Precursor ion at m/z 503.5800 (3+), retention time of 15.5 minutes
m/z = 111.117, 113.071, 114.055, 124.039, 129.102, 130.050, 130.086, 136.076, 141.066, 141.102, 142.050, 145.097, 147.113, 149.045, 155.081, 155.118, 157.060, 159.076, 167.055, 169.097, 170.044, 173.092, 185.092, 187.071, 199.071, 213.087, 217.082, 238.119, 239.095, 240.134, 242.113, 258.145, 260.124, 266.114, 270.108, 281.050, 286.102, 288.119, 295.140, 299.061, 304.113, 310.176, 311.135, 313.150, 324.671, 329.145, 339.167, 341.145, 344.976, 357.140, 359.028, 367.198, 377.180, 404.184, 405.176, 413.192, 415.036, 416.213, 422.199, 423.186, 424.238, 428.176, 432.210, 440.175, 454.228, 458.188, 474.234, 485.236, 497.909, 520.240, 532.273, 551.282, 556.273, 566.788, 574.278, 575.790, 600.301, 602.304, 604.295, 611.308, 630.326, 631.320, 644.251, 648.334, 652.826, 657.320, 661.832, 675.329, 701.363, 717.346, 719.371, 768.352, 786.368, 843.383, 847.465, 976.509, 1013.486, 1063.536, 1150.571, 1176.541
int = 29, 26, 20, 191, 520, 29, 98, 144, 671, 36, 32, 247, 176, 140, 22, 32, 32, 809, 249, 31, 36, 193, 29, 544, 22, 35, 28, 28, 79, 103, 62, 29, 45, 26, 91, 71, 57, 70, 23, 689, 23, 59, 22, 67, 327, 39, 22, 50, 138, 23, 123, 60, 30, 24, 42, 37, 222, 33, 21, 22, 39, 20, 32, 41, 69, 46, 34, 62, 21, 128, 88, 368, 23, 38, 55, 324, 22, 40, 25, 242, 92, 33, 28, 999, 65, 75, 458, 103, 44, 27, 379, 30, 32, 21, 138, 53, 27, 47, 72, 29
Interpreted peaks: 648.334 is y6, 159.076 is a2, 187.071 is b2, 129.102 is y1-H2O, 661.832 is y13²⁺, 719.371 is y7, 551.282 is y5, 324.671 is y6²⁺, 575.790 is y11²⁺, 145.097 is internal-TA-CO, 611.308 is y12²⁺, 173.092 is internal-TA, 147.113 is y1, 136.076 is imm(Y), 847.465 is y8, 240.134 is internal-EK-H2O, 130.086 is y1-NH3, 630.326 is y6-H2O, 270.108 is b3-H2O, 532.273 is y10²⁺, 1150.571 is y11, 288.119 is b3, 454.228 is y4, 652.826 is y13-H2O²⁺, 242.113 is internal-PSG, 367.198 is y3, 310.176 is y2, 286.102 is internal-SSE-H2O, 976.509 is y9, 341.145 is b4-H2O, 1063.536 is y10, 260.124 is a3, 701.363 is y7-H2O, 405.176 is internal-PSGY, 602.304 is y12-H2O²⁺, 424.238 is y8²⁺, 566.788 is y11-H2O²⁺, 141.102 is internal-AP-CO, 416.213 is internal-SEKA, 432.210 is internal-SSEK, 169.097 is internal-AP, 185.092 is internal-PS, 258.145 is internal-EK, 217.082 is internal-SE, 644.251 is b7-H2O, 717.346 is y14-H2O²⁺, 304.113 is internal-SSE, 339.167 is internal-PPSG, 199.071 is internal-SE-H2O, 155.081 is internal-TA-H2O, 422.199 is b9-H2O²⁺, 843.383 is b9-H2O, 428.176 is b5-H2O
Peptide matches:
#1 GETASSEKAPPSGYK [99%]
Mods: none | Calculated monoisotopic mass: 1507.7155 Da | Error: +1.8 ppm | Bonds covered: 13 of 14 | Neutral mass: 1507.718 Da | Order not shown by the fragments: G1-E2

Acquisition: Taxonomy: Moorella thermoacetica ATCC 39073. Recorded for this sample: strain: ATCC 39073; material: spores; treatment: sporulation at 55 °C; medium: meat liver agar; extract: total spore protein extract. The digestion used trypsin. Spectra from Exactive Plus, fragmentation method HCD.